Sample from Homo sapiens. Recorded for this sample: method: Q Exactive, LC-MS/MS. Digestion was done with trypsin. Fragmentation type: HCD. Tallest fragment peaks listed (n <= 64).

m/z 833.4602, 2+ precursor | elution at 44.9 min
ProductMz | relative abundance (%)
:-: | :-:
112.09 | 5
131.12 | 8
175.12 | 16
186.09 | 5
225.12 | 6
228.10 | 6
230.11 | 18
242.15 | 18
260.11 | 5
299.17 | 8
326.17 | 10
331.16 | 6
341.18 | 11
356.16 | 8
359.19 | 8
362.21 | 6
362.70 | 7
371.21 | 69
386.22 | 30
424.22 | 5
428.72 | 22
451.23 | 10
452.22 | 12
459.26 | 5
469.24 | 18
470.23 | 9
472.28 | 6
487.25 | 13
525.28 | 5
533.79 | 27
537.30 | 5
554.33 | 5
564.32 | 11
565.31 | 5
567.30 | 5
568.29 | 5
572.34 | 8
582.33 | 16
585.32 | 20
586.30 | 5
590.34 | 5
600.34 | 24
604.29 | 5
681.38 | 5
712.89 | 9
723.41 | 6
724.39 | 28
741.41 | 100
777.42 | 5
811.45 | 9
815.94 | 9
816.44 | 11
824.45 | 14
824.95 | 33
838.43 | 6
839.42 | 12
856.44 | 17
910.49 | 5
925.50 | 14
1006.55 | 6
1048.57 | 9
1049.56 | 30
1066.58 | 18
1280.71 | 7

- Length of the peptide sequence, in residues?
  15 residues long.

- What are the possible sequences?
  IQGSTIPIN[Deamidated]QARPNR
Reliability: 99%

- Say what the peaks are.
  175.12 is y1; 386.22 is y3; 741.41 is y6; 856.44 is y7; 428.72 is y7++; 1066.58 is y9; 533.79 is y9++; 590.34 is y10++; 712.89 is y13++; 242.15 is b2; 299.17 is b3; 487.25 is b5; 600.34 is b6; 925.50 is b9; 1280.71 is b12; 724.39 is y6-NH3; 839.42 is y7-NH3; 1049.56 is y9-NH3; 225.12 is b2-NH3; 469.24 is b5-H2O; 470.23 is b5-NH3; 582.33 is b6-H2O; 459.26 is a5; 572.34 is a6; 824.45 is precursor-H2O++; 824.95 is precursor-NH3++; 186.09 is int QG; 326.17 is int PIN[Deamidated]; 359.19 is int GSTI; 112.09 is Imm-R-NH3